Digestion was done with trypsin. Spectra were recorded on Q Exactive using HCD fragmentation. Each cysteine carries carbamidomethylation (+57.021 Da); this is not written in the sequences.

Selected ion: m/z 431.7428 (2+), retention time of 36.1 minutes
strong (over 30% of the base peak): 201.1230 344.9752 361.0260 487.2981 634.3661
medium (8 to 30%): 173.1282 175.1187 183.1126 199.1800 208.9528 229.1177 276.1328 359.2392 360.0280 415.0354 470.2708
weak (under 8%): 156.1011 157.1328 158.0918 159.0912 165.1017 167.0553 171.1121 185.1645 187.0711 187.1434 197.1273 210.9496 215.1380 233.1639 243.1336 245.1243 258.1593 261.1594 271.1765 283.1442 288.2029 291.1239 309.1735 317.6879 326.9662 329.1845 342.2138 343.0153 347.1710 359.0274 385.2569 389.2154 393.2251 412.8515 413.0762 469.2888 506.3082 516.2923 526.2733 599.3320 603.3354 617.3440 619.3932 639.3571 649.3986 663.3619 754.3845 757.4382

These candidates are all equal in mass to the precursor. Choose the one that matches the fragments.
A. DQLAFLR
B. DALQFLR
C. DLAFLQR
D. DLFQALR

D - DLFQALR. Per candidate, the matched b and y ions number 4 for A, 3 for B, 4 for C and 7 for D.

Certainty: 99%
Explained peaks: 158.09 y1-NH3; 175.12 y1; 201.12 a2; 229.12 b2; 233.16 internal-LF-CO; 261.16 internal-LF; 271.18 y2-NH3; 276.13 internal-FQ; 288.20 y2; 309.17 y5-NH3++; 317.69 y5++; 342.21 y3-NH3; 347.17 internal-FQA; 359.24 y3; 389.22 internal-LFQ; 469.29 y4-H2O; 470.27 y4-NH3; 487.30 y4; 617.34 y5-NH3; 634.37 y5